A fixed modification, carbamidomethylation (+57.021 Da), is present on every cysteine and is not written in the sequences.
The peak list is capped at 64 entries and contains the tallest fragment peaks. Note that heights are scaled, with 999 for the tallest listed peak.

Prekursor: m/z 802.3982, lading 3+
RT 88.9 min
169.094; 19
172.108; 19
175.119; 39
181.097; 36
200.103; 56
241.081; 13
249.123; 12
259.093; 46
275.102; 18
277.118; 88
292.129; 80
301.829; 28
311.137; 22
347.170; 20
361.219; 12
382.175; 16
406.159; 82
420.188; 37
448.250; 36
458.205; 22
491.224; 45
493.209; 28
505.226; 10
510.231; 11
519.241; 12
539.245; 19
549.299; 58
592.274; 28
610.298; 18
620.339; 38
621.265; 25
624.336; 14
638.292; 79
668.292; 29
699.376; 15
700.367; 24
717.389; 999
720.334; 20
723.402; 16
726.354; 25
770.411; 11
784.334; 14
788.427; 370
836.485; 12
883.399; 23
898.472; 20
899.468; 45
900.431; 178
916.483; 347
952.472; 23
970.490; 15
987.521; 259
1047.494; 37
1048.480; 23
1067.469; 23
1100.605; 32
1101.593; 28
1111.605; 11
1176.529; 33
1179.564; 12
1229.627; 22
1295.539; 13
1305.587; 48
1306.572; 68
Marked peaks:
- y1, 175.119
- y3, 361.219
- y4, 448.250
- y5, 549.299
- y6, 620.339
- y7, 717.389
- y8, 788.427
- y9, 916.483
- y10, 987.521
- y11, 1100.605
- b2, 292.129
- b3, 420.188
- b4, 491.224
- b5, 638.292
- b7, 900.431
- b8, 1047.494
- b9, 1176.529
- b10, 1305.587
- y3-H2O 2+, 172.108
- y7-H2O, 699.376
- y7-NH3, 700.367
- y8-H2O, 770.411
- y9-H2O, 898.472
- y10-NH3, 970.490
- b2-NH3, 275.102
- b5-NH3, 621.265
- b6-NH3, 784.334
- b7-NH3, 883.399
- a5, 610.298
- QA internal, 200.103
- EE-H2O internal, 241.081
- FE-CO internal, 249.123
- EE internal, 259.093
- FE internal, 277.118
- FY internal, 311.137
- QAF internal, 347.170
- AFY internal, 382.175
- FEE internal, 406.159
- VFEE internal, 505.226
- QAFY internal, 510.231
Putative peptide: YQQAFYVFEELAQAPATSSVR
ID confidence: secure
Formula: C110H161N27O34 | Monoisotopic mass: 2404.1699 Da | Precursor mass error: +1.2 ppm | Explained intensity: 85% | Cleavages seen: 17 of 20

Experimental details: Organism: Sordaria macrospora. Recorded for this sample: strain: R19027 (wild type); genotype: wild type; genome: PRJNA391581; material: mycelium; time: 7 days; medium: BMM liquid medium; method: trypsin digestion, pH 8. Proteins were digested with trypsin.